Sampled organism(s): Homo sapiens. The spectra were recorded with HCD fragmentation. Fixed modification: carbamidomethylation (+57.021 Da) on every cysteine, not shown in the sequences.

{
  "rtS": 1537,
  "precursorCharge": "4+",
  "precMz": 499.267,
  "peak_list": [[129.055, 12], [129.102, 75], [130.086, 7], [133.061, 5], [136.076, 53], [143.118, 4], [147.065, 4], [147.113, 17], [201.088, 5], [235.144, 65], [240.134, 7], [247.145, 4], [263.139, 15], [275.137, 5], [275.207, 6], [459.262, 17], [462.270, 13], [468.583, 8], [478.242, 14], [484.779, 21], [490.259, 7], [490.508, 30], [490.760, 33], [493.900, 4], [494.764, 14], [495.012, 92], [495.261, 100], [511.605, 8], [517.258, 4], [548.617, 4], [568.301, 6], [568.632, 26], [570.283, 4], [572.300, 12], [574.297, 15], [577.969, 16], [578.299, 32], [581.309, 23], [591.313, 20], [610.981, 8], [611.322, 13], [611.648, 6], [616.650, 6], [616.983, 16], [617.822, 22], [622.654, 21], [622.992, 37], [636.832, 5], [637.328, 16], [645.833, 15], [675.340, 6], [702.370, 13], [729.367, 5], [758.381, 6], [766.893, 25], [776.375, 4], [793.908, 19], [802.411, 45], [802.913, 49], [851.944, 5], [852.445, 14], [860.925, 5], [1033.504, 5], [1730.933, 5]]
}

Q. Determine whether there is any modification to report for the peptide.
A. None.

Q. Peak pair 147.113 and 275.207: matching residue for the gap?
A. Gap 128.094: lysine (K), residue mass 128.095.

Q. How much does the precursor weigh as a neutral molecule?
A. By the relation M = (m/z − 1.00728) × 4, M is 1993.039 Da.

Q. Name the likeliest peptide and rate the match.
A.
  KYVAEIEKEKEENEKK - very strong

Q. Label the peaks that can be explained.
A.
129.102  y1-H2O
130.086  y1-NH3
136.076  imm(Y)
147.113  y1
201.088  int AE
235.144  int YV-CO
263.139  int YV
275.137  b2-NH3
275.207  y2
462.270  b4
468.583  y11+++
494.764  precursor-H2O++++
495.012  precursor-NH3++++
495.261  precursor-NH3++++ isotope
517.258  y8++
568.301  y14+++
572.300  y9-H2O++
581.309  y9++
591.313  b5
616.650  b15+++
622.654  y15+++
622.992  y15+++ isotope
645.833  y10++
702.370  y11++
766.893  y12++
776.375  y6
802.411  y13++
802.913  y13++ isotope
851.944  y14++
1033.504  y8

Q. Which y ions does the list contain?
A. y1, y2, y6, y8, y9, y10, y11, y12, y13, y14 and y15.

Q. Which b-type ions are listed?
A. b4, b5 and b15.

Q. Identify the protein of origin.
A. Proteasome subunit alpha type-7 (PSMA7, O14818), residues 227 to 242.